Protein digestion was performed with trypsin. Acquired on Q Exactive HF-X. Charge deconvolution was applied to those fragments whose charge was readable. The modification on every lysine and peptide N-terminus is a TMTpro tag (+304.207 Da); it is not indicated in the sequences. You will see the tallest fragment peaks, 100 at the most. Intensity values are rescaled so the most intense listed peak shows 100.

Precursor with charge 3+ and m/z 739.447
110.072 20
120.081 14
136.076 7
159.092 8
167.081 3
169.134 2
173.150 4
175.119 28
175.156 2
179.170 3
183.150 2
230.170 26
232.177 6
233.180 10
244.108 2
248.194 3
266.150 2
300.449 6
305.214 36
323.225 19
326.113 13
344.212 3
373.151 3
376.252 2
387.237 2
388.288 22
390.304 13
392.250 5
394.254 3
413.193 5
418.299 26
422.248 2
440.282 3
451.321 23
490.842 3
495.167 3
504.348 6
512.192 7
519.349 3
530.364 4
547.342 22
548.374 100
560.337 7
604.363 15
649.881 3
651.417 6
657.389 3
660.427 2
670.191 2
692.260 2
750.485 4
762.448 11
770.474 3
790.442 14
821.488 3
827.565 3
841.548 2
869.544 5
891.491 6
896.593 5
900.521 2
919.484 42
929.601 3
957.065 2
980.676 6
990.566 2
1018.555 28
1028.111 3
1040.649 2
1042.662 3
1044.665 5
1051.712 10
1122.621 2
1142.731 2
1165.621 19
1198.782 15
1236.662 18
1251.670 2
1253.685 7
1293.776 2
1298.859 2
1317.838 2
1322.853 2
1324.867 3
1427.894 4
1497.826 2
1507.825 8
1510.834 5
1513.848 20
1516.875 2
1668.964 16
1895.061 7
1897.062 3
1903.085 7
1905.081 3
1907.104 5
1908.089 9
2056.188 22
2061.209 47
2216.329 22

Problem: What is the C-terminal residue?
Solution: Lysine, K.

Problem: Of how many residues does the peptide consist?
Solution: 11 amino acid residues.

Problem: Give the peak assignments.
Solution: y2 at 548.374 | b5 at 919.484 | intact tag at 305.214 | b6 at 1018.555 | b1 at 418.299 | y1 at 451.321 | parent at 2216.329 | b2 at 547.342 | b7 at 1165.621 | b8 at 1236.662 | b9 at 1668.964 | y5 at 1198.782 | b3 at 604.363 | imm. F at 120.081 | b4 at 790.442 | a1 at 390.304 | a4 at 762.448 | y4 at 1051.712 | imm. W at 159.092 | internal FAK at 651.417 | a5 at 891.491 | y3 at 980.676 | internal AK at 504.348 | internal VFAK at 750.485 | y2-H2O at 530.364 | a2 at 519.349 | internal EGW at 373.151 | y3²⁺ at 490.842 | a6 at 990.566 | internal GW at 244.108

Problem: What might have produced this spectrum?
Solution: LEGWEVFAKPK
Match confidence: 0.99
Other candidates: n/a

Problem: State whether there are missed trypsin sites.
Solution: It has none.